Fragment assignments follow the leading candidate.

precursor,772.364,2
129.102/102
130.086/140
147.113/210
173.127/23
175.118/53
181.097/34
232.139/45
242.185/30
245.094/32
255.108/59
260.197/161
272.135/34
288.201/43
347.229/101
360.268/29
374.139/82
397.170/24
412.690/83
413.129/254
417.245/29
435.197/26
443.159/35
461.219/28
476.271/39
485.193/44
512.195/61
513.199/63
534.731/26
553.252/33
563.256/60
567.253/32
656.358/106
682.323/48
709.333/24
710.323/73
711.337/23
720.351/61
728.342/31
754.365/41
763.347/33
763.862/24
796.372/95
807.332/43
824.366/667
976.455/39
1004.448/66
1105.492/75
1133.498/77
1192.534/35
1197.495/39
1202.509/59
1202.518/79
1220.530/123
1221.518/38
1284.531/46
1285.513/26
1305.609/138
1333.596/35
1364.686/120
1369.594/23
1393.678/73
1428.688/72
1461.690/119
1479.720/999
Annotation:
- 129.102: y1-H2O
- 130.086: y1-NH3
- 147.113: y1
- 242.185: y2-H2O
- 255.108: b2-NH3
- 260.197: y2
- 272.135: b2
- 347.229: y3
- 374.139: internal PM[Oxidation]E
- 412.690: b6++
- 435.197: b3
- 461.219: b7++
- 476.271: y4
- 534.731: b8++
- 563.256: b4
- 656.358: y6-CH4SO
- 710.323: b5
- 720.351: y6
- 796.372: a6
- 807.332: b6-NH3
- 824.366: b6
- 1133.498: b9-CH4SO
- 1197.495: b9
- 1220.530: b10-CH4SO
- 1284.531: b10
- 1364.686: y11-CH4SO
- 1428.688: y11
Shortlist: {"DRYQFNPM[Oxidation]ESIK": "confident, 99%"}
Chemical formula: C67H102N18O22S; Monoisotopic mass: 1542.7137 Da; Intensity explained: 49%; Bond coverage: 11 of 11; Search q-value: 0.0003; Stretches of unproven order: none

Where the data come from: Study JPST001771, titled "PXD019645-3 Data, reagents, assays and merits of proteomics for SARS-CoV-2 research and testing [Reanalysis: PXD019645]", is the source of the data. Sample conditions: material: cells. Digested with trypsin. Instrument for these spectra: Orbitrap Fusion Lumos.